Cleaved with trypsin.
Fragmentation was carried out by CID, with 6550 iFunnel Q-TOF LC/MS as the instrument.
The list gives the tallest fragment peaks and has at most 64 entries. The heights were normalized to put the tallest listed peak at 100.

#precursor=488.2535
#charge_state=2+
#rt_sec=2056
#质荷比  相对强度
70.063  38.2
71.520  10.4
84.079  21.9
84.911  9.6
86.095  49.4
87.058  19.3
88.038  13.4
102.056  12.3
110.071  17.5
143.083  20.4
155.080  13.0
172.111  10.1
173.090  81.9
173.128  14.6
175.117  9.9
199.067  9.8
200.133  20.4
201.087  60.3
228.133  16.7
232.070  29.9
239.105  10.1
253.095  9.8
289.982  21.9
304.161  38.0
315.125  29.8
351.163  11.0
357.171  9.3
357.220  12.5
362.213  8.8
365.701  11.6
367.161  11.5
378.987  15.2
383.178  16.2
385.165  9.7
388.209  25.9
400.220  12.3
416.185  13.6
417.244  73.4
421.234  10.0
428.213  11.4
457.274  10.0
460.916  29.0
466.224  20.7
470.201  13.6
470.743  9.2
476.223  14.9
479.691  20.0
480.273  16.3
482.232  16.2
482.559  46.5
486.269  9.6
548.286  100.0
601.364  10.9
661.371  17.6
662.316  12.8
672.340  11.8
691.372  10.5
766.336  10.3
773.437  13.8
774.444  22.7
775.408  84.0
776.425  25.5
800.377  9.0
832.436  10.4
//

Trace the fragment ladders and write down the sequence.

Taking the precursor at m/z 488.2535 with its charge of 2+, we get a neutral mass of 974.492 Da.

From the C-terminus, the y series, with water plus one proton (19.018) as its origin:
y1 175.117: +156.099 = R
y2 304.161: +129.044 = E
y3 417.244: +113.083 = L/I
y4 548.286: +131.042 = M
y5 661.371: +113.085 = L/I
y6 775.408: +114.037 = N
Intact peptide (MH+) less the final y ion: 200.09 = possibly A + E (order not shown)

b ladder as read from the N-terminus, with a proton (1.007) as the base:
b2 201.087: +200.080 = possibly A + E (order not shown)
b3 315.125: +114.038 = N
b4 428.213: +113.088 = L/I
b6 672.340: +244.127 = possibly F + P, or L/I + M (order not shown)
Going from the last b ion to the whole peptide (MH+ minus water): 285.15 = possibly E + R, or V + W (order not shown)

So far the sequence reads (200.080 Da)NLMLER, with masses in place of the unread parts. I and L are not distinguished.

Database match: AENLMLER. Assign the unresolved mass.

200.080 Da is AE, whose residues add up to 200.080.
The peptide's calculated mass is 974.486 Da.

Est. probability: 90%
Peak identities: 86.095 is imm. L/I, 173.090 is a2, 175.117 is y1, 201.087 is b2, 228.133 is int NL, 304.161 is y2, 315.125 is b3, 388.209 is y6²⁺, 400.220 is y3-NH3, 417.244 is y3, 428.213 is b4, 548.286 is y4, 661.371 is y5, 672.340 is b6, 775.408 is y6